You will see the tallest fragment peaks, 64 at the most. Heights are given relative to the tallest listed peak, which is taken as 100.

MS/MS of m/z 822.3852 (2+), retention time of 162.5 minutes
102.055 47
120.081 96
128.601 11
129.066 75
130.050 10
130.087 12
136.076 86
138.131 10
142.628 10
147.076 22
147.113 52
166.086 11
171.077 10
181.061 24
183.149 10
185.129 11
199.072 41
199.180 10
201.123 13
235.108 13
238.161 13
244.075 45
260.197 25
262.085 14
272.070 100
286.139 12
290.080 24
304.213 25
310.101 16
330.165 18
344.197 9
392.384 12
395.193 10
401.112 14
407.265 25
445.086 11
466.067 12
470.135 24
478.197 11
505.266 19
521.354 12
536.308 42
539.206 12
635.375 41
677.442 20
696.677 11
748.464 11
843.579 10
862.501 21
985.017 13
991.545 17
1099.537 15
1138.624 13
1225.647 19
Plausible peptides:
- EC(cam)ESFENIVEFLK | firm, 99%
Modified residues: carbamidomethylation on C2
Formula: C73H110N16O25S
Calculated monoisotopic mass: 1642.7549 Da
Matched intensity: 47%
From protein: TBC1 domain family member 4 (TBC1D4, O60343)
Observed mass: 1642.756 Da
Specificity: one end was not made by the enzyme
Peak labels: y1 at 147.113, y2 at 260.197, y3 at 407.265, y4 at 536.308, y5 at 635.375, y6 at 748.464, y7 at 862.501, y8 at 991.545, y9 at 1138.624, y10 at 1225.647, b2 at 290.080, y1-NH3 at 130.087, b2-H2O at 272.070, b3-H2O at 401.112, a1 at 102.055, a2 at 262.085, int SF at 235.108, int SFEN at 478.197, imm(F) at 120.081

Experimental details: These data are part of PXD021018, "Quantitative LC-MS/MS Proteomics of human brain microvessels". Material from Homo sapiens was analysed. Experimental condition: material: brain microvessels; extract: tryptic peptides (FASP). Enzymatic digestion was performed using trypsin. Instrument: Q Exactive HF, HCD.